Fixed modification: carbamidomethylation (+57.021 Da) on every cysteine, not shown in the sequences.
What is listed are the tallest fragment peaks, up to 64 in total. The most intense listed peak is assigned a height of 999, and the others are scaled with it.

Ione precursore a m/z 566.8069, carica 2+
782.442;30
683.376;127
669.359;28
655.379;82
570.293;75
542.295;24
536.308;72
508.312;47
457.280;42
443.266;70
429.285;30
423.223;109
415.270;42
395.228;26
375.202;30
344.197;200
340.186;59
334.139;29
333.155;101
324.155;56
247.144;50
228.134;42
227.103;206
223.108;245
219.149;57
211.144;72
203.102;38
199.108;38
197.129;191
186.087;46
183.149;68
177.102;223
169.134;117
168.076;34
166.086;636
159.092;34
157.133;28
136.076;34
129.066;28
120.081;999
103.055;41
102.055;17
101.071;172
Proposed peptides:
1. LPEPVFVQGF, probability 0.99
Modifications: none
Elemental formula: C56H81N11O14
Calculated mass: 1131.5964 Da
Error: +2.5 ppm
Intensity explained: 87%
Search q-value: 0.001
Protein: Transcriptional regulator, XRE family (Synpcc7942_1056, Q31PD3)
Protein positions: 54-63
Termini: one end was not made by the enzyme
Order taken from the database: L1-P2, P4-V5
Peak annotations:
101.071,imm. Q
102.055,imm. E
120.081,imm. F
166.086,y(1)
169.134,internal PV-CO
183.149,a(2)
186.087,internal QG
197.129,internal PV
199.108,internal PE-CO
211.144,b(2)
219.149,internal VF-CO
223.108,y(2)
227.103,internal PE
228.134,internal VQ
247.144,internal VF
324.155,internal PEP
333.155,y(3)-H2O
334.139,y(3)-NH3
340.186,b(3)
344.197,internal PVF
375.202,internal FVQ
423.223,internal PEPV
443.266,internal PVFV
508.312,a(5)
536.308,b(5)
570.293,internal PEPVF
655.379,a(6)
669.359,internal PEPVFV
683.376,b(6)
782.442,b(7)

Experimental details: Sample species: Synechococcus elongatus PCC 7942 = FACHB-805. The sample: strain: PCC 7942; material: isolated thylakoid membranes; genotype: wild type; medium: BG11; treatment: growth light (40 µmol photons m-2 s-1); time: 14 days. The peptides result from digestion with trypsin. The data come from Q Exactive.